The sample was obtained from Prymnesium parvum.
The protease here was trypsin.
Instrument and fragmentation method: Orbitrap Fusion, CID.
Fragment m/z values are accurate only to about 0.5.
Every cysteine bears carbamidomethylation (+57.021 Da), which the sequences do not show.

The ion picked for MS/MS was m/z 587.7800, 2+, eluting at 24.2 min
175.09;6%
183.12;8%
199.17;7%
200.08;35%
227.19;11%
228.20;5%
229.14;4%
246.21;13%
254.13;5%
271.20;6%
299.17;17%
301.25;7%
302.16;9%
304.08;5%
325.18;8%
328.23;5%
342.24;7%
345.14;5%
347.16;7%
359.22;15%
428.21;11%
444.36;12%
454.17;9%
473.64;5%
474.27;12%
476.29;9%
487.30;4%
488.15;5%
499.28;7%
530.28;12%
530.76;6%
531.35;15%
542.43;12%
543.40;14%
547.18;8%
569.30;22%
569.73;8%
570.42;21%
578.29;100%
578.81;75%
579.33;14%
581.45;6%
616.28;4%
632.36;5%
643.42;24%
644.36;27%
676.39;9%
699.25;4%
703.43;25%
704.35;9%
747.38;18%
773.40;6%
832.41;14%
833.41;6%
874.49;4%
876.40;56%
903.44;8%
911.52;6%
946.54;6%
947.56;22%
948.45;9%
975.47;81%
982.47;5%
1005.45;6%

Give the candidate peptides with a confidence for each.
1. AQVEAEAEEAK (prob. 0.99)

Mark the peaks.
- b(2)-NH3, 183.12
- b(2), 200.08
- a(3), 271.20
- b(3), 299.17
- y(3), 347.16
- b(4), 428.21
- y(4), 476.29
- b(5), 499.28
- y(5)-NH3, 530.28
- y(10)-H2O 2+, 543.40
- y(5), 547.18
- prec-H2O 2+, 578.29
- y(6), 676.39
- b(7), 699.25
- y(7), 747.38
- y(8), 876.40
- y(9), 975.47

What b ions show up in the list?
b2, b3, b4, b5 and b7.

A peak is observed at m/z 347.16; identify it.
m/z 347.16 is y(3): the last 3 residues (EAK), charge 1+.